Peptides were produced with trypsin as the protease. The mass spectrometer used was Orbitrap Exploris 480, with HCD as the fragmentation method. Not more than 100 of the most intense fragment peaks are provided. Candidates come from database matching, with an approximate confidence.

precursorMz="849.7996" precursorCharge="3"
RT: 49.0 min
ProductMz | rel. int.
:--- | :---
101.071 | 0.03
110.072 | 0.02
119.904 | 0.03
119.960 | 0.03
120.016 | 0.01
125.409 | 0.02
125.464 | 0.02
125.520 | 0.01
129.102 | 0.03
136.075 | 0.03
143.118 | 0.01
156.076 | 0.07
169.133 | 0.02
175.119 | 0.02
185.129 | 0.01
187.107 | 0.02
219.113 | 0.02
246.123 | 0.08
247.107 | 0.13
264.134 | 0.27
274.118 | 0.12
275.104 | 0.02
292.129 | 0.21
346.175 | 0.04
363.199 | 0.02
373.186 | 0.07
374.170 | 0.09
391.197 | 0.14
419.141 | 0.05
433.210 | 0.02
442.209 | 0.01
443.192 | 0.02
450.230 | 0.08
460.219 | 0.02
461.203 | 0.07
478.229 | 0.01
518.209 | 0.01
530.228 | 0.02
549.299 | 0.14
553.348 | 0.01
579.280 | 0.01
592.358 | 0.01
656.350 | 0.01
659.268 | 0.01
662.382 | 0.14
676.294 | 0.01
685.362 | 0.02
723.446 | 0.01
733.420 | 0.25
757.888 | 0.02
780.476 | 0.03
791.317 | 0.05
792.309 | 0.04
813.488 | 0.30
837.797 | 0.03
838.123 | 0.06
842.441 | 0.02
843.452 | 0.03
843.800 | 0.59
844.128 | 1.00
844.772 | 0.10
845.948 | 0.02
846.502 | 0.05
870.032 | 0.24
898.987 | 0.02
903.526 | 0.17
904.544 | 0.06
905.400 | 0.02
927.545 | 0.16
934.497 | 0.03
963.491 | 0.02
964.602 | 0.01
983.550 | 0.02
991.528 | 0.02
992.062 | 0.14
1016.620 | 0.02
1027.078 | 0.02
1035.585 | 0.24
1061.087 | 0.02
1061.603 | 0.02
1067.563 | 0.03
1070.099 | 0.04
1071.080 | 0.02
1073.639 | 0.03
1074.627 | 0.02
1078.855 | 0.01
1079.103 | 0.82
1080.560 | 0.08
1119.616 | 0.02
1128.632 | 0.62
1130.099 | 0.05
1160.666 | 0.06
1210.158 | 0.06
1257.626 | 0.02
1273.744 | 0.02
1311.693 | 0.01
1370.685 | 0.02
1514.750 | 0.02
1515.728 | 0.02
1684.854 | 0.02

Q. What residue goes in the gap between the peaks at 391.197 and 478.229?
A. Measured gap 87.032 versus residue mass 87.032: a match to serine (S).

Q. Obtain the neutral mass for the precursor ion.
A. By the relation M = (m/z − 1.00728) × 3, M is 2546.377 Da.

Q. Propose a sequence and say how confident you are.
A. QYVSSEDIPRVLSGLGIAIVSTSR [confident]

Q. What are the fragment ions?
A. 101.071 is a_1, 136.075 is immonium Y, 175.119 is y_1, 185.129 is IA internal, 187.107 is VS internal, 264.134 is a_2, 274.118 is b_2-H2O, 275.104 is b_2-NH3, 292.129 is b_2, 346.175 is y_3-NH3, 363.199 is y_3, 373.186 is b_3-H2O, 374.170 is b_3-NH3, 391.197 is b_3, 419.141 is SSED internal, 433.210 is y_4-NH3, 450.230 is y_4, 460.219 is b_4-H2O, 461.203 is b_4-NH3, 478.229 is b_4, 549.299 is y_5, 553.348 is PRVLS internal, 579.280 is b_10-H2O 2+, 662.382 is y_6, 676.294 is b_6-H2O, 685.362 is b_12-H2O 2+, 733.420 is y_7, 791.317 is b_7-H2O, 792.309 is b_7-NH3, 813.488 is y_16 2+, 842.441 is b_16-H2O 2+, 843.800 is p-H2O 3+, 844.128 is p-NH3 3+, 846.502 is y_8, 870.032 is y_17 2+, 898.987 is b_17-H2O 2+, 903.526 is y_9, 905.400 is b_8-NH3, 927.545 is y_18 2+, 934.497 is b_18-H2O 2+, 983.550 is y_19-NH3 2+, 991.528 is b_19-NH3 2+, 992.062 is y_19 2+, 1016.620 is y_10, 1027.078 is y_20-NH3 2+, 1035.585 is y_20 2+, 1070.099 is y_21-H2O 2+, 1073.639 is y_11, 1079.103 is y_21 2+, 1119.616 is y_22-H2O 2+, 1128.632 is y_22 2+, 1160.666 is y_12, 1210.158 is y_23 2+, 1273.744 is y_13, 1370.685 is b_12-NH3, 1514.750 is b_14-NH3, 1684.854 is b_16-NH3

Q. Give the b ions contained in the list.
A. b2, b3 and b4.

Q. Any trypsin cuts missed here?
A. 1 skipped, after R10.

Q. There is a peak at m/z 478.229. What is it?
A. It is b_4 at m/z 478.229: the first 4 residues (QYVS), charge 1+.